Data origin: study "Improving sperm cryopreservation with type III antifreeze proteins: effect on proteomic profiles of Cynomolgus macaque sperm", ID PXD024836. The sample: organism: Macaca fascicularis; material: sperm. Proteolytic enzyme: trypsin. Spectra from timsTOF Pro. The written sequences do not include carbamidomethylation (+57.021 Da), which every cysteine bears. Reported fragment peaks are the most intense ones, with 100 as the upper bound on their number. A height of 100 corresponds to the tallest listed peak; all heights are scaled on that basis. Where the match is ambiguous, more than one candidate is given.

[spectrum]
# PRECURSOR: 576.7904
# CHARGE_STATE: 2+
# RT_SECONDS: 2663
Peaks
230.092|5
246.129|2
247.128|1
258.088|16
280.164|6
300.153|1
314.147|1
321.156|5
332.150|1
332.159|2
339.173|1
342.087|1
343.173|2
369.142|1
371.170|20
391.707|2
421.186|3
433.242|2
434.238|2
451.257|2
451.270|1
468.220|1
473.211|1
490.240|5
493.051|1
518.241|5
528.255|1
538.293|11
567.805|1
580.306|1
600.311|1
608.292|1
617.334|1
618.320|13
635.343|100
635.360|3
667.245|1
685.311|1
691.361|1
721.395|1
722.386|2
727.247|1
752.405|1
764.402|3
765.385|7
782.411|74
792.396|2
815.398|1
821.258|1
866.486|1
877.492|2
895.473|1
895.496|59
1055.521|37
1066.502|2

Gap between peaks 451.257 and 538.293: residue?
For a gap of 87.036, the match is serine (S), with residue mass 87.032.

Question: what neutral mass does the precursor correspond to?
Using (m/z − 1.00728) × 2, the mass is 1151.566 Da.

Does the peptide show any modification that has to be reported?
No, there is none to report.

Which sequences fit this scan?
#1 PCIFPSIYR 99%

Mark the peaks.
a2: 230.092
b2: 258.088
internal FPS-H2O: 314.147
y2-NH3: 321.156
internal FPS: 332.159
a3: 343.173
b3: 371.170
y6 2+: 391.707
internal CIF: 421.186
y3-NH3: 434.238
y3: 451.257
a4: 490.240
b4: 518.241
y4: 538.293
y5-H2O: 617.334
y5-NH3: 618.320
y5: 635.343
y6-H2O: 764.402
y6-NH3: 765.385
y6: 782.411
b7: 815.398
y7-H2O: 877.492
y7: 895.496
y8: 1055.521

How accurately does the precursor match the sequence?
We calculate m/z 576.7972, so the error is -11.7 ppm.

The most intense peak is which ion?
At m/z 635.343: y5, corresponding to the last 5 residues (PSIYR), charge 1+.

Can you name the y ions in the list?
y3, y4, y5, y6, y7 and y8.

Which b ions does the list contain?
b2, b3, b4 and b7.